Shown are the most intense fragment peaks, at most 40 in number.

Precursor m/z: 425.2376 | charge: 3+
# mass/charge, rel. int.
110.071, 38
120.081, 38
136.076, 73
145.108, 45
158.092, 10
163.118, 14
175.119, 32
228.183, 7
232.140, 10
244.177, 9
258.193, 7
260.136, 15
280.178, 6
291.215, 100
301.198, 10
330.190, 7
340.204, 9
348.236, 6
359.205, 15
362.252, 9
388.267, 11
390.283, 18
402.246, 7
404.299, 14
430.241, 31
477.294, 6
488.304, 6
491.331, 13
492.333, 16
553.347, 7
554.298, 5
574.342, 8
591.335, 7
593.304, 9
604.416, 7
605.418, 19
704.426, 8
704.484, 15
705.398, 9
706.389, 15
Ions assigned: 136.076 [imm Y]; 145.108 [tag ion]; 232.140 [a1]; 260.136 [b1]; 291.215 [y1]; 359.205 [b2]; 390.283 [y2]; 402.246 [a3]; 430.241 [b3]; 553.347 [y3]; 593.304 [b4]
ID: [iTRAQ4plex]-DVAYQYVK[iTRAQ4plex] (0.99)
Elemental formula: C54[13C]6H92N12[15N]2O16 | Matched intensity: 48% | Cleavages seen: 7 of 7 | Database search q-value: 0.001 | Protein match: Single-stranded DNA-binding protein, mitochondrial (Ssbp1, Q9CYR0) | Residues: 96-103 | Organism: Mus musculus | Observed mass: 1272.691 Da | Order taken from the database: none

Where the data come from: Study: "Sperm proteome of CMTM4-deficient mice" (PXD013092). Origin (species): Mus musculus. Sample details: material: sperm; itraq mix: Cmtm4 knockout and wild type. Enzyme: trypsin. The instrument was Q Exactive.